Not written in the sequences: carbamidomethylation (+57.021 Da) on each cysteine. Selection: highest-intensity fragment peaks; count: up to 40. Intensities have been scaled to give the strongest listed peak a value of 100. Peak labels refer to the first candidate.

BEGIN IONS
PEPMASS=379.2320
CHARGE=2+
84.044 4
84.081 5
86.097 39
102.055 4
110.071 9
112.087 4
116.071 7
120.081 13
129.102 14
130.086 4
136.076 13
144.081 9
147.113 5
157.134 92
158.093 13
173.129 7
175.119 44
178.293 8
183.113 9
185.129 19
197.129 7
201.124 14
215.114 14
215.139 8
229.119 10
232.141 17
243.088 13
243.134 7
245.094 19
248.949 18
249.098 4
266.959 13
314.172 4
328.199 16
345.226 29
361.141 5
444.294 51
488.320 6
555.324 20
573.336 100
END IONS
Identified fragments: [(175.119, "y1"), (232.141, "y2"), (345.226, "y3"), (444.294, "y4"), (573.336, "y5"), (185.129, "b2"), (314.172, "b3"), (158.093, "y1-17"), (215.114, "y2-17"), (328.199, "y3-17"), (555.324, "y5-18"), (157.134, "a2"), (201.124, "int EV-28"), (215.139, "int LE-28"), (229.119, "int EV"), (243.134, "int LE"), (84.044, "immonium E-18"), (86.097, "immonium L/I"), (102.055, "immonium E"), (112.087, "immonium R-17")]
First choice: ALEVLGR (prob. 95%)
Calculated mass: 756.4494 Da
Cleavages seen: 5 of 6
Protein match: Coiled-coil domain-containing protein 160 (Ccdc160, Q3UYG1)
Protein's organism: Mus musculus

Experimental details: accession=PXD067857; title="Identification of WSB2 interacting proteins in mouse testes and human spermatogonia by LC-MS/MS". The study covers Homo sapiens and Mus musculus. Conditions of this sample: material: testis lysate; treatment: anti-WSB2 pull-down. The protease here was trypsin. The mass spectrometer was Orbitrap Fusion Lumos. Fragments with a clear isotope pattern were recalculated as singly charged ions.